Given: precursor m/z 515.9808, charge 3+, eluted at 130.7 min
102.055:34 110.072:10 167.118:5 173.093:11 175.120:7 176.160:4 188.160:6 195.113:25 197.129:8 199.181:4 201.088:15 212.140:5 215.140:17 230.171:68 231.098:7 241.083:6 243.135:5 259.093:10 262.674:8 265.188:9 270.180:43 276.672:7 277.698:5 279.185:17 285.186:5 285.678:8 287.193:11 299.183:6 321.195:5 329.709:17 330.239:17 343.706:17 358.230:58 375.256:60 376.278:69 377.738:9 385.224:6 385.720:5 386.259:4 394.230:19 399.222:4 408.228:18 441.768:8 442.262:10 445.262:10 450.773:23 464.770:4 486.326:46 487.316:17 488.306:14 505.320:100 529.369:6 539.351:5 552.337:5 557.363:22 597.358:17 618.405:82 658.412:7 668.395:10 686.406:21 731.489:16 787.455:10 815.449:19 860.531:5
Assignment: GAK[TMT6plex]AEEILEK[TMT6plex] - very strong, 99%
Modifications: a TMT 6/10/11-plex tag on K3 and a TMT 6/10/11-plex tag on K10
Elemental formula: C63[13C]8H122N14[15N]2O21
Calculated mass: 1544.9180 Da
Intensity explained: 61%
Bond coverage: 7 of 9
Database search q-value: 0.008
Protein: Large ribosomal subunit protein uL5 (Rpl11, Q9CXW4)
Location: 76-85
Neutral mass: 1544.921 Da
Residues whose order the peaks leave open: G1-K3
Assigned peaks: y1 at 376.28 | y2 at 505.32 | y3 at 618.41 | y4 at 731.49 | y5 at 860.53 | b3 at 486.33 | b4 at 557.36 | b4^2+ at 279.19 | b5 at 686.41 | b5^2+ at 343.71 | b6 at 815.45 | b6^2+ at 408.23 | b7^2+ at 464.77 | b4-H2O at 539.35 | b4-H2O^2+ at 270.18 | b5-H2O at 668.40 | b6-H2O^2+ at 399.22 | a4 at 529.37 | a5 at 658.41 | a6 at 787.46 | int(AE-CO) at 173.09 | int(AE) at 201.09 | int(EI-CO) at 215.14 | int(EE-CO) at 231.10 | int(EE-H2O) at 241.08 | int(EI) at 243.14 | int(EE) at 259.09 | Imm-E at 102.06 | tag ion at 230.17

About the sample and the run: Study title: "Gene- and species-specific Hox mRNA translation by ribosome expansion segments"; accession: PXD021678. The sample comes from Mus musculus. Experimental condition: strain: C3H/10T1/2; material: cell lysate; extract: 4xS1m aptamer RNA pulldown, RNase A eluate. Enzyme: trypsin. Instrument: LTQ Orbitrap Elite; fragmentation: HCD.